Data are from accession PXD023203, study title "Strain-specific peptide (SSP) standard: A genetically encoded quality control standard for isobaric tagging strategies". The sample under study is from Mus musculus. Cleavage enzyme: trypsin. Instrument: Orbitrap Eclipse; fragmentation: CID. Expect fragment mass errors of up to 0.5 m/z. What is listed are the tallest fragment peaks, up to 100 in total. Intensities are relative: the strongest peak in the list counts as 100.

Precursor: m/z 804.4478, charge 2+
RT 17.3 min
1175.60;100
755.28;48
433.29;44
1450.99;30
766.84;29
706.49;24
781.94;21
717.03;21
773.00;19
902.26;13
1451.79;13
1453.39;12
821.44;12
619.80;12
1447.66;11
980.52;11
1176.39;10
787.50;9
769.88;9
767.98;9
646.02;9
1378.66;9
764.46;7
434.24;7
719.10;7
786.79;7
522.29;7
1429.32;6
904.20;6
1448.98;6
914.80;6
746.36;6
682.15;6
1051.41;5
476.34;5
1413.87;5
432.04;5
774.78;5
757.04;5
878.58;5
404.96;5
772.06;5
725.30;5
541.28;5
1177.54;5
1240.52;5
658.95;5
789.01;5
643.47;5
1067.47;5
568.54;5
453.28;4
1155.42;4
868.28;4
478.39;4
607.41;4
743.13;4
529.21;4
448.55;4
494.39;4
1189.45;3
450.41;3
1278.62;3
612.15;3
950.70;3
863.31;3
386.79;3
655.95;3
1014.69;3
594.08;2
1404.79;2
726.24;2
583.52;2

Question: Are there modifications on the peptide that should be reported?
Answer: Yes (a TMTpro tag on the N-terminus and a TMTpro tag on K10).

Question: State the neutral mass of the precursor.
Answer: 1606.881 Da. Working: subtract the proton mass 1.00728 from the m/z, then multiply by 2.

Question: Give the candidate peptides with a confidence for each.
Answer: [+304.2071]-QPGAEDSPAK[+304.2071] [98%]

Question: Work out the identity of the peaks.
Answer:
- y2, 522.29
- y4, 706.49
- y5, 821.44
- y9, 1175.60
- b1, 433.29
- b5, 787.50

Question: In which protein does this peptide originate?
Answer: Sphingosine-1-phosphate phosphatase 1 (Sgpp1, Q9JI99), residues 59 to 68.

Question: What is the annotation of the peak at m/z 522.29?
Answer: m/z 522.29: y2, the last 2 residues (AK), charge 1+.

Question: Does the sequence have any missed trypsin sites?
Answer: Missed cleavages: none.

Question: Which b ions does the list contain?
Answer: b1 and b5.